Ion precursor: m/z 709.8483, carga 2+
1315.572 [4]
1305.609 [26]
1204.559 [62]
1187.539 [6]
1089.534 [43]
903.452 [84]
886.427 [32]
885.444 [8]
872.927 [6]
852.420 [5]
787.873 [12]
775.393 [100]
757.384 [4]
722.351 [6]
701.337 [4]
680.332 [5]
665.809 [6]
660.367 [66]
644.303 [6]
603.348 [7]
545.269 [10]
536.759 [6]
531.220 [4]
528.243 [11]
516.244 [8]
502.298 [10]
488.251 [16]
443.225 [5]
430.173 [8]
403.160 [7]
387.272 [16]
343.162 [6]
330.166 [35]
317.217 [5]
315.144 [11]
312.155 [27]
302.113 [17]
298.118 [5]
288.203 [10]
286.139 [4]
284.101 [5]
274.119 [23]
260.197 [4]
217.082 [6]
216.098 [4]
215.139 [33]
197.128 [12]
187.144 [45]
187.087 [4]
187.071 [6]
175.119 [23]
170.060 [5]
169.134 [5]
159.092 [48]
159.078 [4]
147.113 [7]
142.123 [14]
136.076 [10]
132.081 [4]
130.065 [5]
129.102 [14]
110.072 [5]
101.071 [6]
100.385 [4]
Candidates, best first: {"ITDWQDGTDVIR": 0.99}
Mods: none; Calculated mass: 1417.6838 Da; Matched intensity: 83%; Organism: Paracoccus denitrificans; Measured neutral mass: 1417.682 Da
Ion assignments: 175.119 -> y1, 288.203 -> y2, 387.272 -> y3, 502.298 -> y4, 603.348 -> y5, 660.367 -> y6, 775.393 -> y7, 903.452 -> y8, 1089.534 -> y9, 545.269 -> y9²⁺, 1204.559 -> y10, 1305.609 -> y11, 215.139 -> b2, 330.166 -> b3, 516.244 -> b4, 644.303 -> b5, 757.384 -> y7-H2O, 885.444 -> y8-H2O, 886.427 -> y8-NH3, 443.225 -> y8-H2O²⁺, 536.759 -> y9-NH3²⁺, 1187.539 -> y10-NH3, 197.128 -> b2-H2O, 312.155 -> b3-H2O, 187.144 -> a2, 488.251 -> a4, 701.337 -> prec-NH3²⁺, 159.078 -> int GT, 217.082 -> int TD, 274.119 -> int DW-CO, 302.113 -> int DW, 315.144 -> int WQ, 403.160 -> int TDW, 430.173 -> int DWQ, 531.220 -> int TDWQ, 101.071 -> imm(Q), 159.092 -> imm(W)

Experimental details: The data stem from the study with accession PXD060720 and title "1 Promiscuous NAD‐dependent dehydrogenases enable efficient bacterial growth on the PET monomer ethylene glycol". The origin of the sample is Paracoccus denitrificans SD1. Conditions of this sample: material: cells. Proteolytic enzyme: trypsin. Run on Orbitrap Exploris 480, fragmented with HCD.